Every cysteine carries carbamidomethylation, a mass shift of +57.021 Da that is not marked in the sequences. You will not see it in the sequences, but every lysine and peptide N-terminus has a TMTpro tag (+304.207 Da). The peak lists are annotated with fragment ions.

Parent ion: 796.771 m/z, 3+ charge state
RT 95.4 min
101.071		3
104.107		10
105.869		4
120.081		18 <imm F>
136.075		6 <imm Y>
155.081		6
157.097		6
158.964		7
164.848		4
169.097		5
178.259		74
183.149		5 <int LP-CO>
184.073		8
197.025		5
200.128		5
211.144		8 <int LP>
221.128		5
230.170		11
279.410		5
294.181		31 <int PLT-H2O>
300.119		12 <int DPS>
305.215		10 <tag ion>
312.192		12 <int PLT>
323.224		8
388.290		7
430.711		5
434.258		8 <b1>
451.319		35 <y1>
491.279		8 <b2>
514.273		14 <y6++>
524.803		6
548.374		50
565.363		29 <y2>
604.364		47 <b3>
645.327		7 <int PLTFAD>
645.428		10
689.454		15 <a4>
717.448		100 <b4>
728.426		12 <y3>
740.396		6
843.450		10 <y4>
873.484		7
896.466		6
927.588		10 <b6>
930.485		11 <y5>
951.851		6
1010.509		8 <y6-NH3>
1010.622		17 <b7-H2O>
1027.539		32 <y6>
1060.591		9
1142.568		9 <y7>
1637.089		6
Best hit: Q(deam)GLLPLTFADPSDYNK (confidence 0.99)
Modified residues: deamidation on Q1 | Theoretical neutral mass: 2387.2870 Da | Share of listed intensity explained: 63% | Backbone bonds with an ion: 12 of 15 | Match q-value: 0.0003 | From protein: Aconitate hydratase, mitochondrial (Aco2, Q99KI0) | Taxon: Mus musculus | Observed mass: 2387.291 Da | Stretches of unproven order: P5-L6, T7-A9

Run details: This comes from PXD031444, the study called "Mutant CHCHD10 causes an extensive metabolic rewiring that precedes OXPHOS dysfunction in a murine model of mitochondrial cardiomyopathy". The sample was taken from Mus musculus. The sample: material: heart. Digested with trypsin. Tandem mass spectra were obtained on Orbitrap Fusion Lumos by means of HCD fragmentation.